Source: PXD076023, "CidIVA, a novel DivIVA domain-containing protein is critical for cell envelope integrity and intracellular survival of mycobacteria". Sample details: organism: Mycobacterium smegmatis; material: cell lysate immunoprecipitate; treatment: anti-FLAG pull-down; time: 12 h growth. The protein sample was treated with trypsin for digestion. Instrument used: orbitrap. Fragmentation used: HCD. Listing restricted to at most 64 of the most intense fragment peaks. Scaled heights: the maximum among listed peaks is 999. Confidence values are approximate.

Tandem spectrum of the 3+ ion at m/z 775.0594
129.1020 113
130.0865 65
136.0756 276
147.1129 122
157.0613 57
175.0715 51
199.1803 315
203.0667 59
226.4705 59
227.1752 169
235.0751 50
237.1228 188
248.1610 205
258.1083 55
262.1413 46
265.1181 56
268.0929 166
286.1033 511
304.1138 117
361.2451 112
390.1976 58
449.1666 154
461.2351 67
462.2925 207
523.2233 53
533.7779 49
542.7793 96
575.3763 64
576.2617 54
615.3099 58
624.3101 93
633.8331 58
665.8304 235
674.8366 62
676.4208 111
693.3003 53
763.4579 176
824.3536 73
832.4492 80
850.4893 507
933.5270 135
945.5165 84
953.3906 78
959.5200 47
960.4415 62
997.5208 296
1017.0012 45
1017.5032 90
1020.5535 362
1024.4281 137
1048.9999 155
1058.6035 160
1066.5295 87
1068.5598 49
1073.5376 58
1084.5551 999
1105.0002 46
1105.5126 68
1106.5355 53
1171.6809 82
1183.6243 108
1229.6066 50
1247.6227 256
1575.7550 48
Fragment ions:
  147.1129 y1 +K
  262.1413 y2 +D
  390.1976 y4 +GA
  461.2351 y5 +A
  576.2617 y6 +D
  824.3536 y8 +TM(ox)
  953.3906 y9 +E
  1024.4281 y10 +A
  1048.9999 y20(2+)
  227.1752 b2 +IL
  959.5200 b9
  1058.6035 b10 +V
  1171.6809 b11 +I
  129.1020 y1-H2O
  130.0865 y1-NH3
  1017.0012 y20-CH4SO(2+)
  199.1803 a2
  1017.5032 y20-CH4SO(2+) 13C
Sequence: ILAEANHPLVIQAETM(ox)DAGADK (prob. 0.99)
Modifications: oxidation on M16
Formula: C99H163N27O35S
Theoretical neutral mass: 2322.1526 Da
Explained intensity: 22%
Bonds covered: 12 of 21
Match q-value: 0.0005
Precursor neutral mass: 2322.156 Da
Order taken from the database: A3-L9, T15-M16, G19-A20
Probably co-isolated: DSTYSM(ox)SSTLTLTK/2 at m/z 775.87, with b2 203.0667, y2 248.1610, b3 304.1138, y3 361.2451, y4 462.2925, y5 575.3763, y6 676.4208, y7 763.4579, y8 850.4893, y9 997.5208, y10 1084.5551, y11 1247.6227